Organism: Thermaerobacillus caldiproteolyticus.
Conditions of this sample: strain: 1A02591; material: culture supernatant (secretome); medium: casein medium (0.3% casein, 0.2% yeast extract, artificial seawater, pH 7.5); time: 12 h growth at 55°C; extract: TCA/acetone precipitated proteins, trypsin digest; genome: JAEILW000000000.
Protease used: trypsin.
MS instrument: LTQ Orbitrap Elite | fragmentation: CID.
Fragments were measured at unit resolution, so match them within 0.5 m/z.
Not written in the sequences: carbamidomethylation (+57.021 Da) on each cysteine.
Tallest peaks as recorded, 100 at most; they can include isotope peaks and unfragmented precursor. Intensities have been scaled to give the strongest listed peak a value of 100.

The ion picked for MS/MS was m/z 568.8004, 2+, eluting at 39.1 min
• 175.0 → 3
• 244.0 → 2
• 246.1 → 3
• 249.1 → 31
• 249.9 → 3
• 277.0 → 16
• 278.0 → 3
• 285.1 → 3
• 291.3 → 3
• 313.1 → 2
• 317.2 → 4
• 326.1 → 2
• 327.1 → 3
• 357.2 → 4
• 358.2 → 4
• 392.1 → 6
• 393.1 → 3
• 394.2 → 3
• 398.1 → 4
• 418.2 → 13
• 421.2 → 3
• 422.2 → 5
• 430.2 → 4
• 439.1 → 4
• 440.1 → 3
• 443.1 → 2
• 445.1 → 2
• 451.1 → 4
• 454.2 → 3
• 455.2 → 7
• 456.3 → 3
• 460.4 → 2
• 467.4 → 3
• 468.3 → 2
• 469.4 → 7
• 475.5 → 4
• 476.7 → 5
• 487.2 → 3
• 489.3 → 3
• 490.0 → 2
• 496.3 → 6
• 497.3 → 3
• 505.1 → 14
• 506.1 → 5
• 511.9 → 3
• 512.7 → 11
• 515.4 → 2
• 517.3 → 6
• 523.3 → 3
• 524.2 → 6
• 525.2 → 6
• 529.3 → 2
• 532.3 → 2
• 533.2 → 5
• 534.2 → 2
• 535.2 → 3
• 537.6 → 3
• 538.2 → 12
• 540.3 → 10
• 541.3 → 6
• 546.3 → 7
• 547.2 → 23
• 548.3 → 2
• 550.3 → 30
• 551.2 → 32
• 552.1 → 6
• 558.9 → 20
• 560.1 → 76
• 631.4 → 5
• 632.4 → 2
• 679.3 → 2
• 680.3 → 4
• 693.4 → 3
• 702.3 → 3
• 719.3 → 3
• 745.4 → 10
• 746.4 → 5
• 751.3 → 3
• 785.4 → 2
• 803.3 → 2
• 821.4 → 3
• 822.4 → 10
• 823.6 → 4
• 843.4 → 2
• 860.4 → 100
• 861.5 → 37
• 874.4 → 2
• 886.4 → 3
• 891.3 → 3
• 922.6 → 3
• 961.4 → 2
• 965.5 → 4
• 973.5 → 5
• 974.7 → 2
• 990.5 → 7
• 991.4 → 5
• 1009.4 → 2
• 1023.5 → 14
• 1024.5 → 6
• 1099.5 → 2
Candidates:
1. IYDNNVTAVK (prob. 99%)
PTMs: none
Precursor error: -1.0 ppm
Matched intensity: 51%
Cleavages seen: 9 of 9
From protein: Multiple sugar transport system ATP-binding protein (HNR31_001548, A0A7V9Z658)
Protein positions: 12-21
Taxon: Thermaerobacillus caldiproteolyticus
Neutral mass: 1135.586 Da
Order not fixed by the main ion series: none
Peak assignments: 246.1 -> y2; 317.2 -> y3; 418.2 -> y4; 517.3 -> y5; 631.4 -> y6; 745.4 -> y7; 860.4 -> y8; 1023.5 -> y9; 512.7 -> y9^2; 277.0 -> b2; 392.1 -> b3; 719.3 -> b6; 891.3 -> b8; 990.5 -> b9; 843.4 -> y8-NH3; 489.3 -> b4-NH3; 702.3 -> b6-NH3; 874.4 -> b8-NH3; 973.5 -> b9-NH3; 249.1 -> a2; 560.1 -> p-H2O^2; 632.4 -> y6 M+1; 746.4 -> y7 M+1; 861.5 -> y8 M+1; 974.7 -> b9-NH3 M+1; 991.4 -> b9 M+1; 1024.5 -> y9 M+1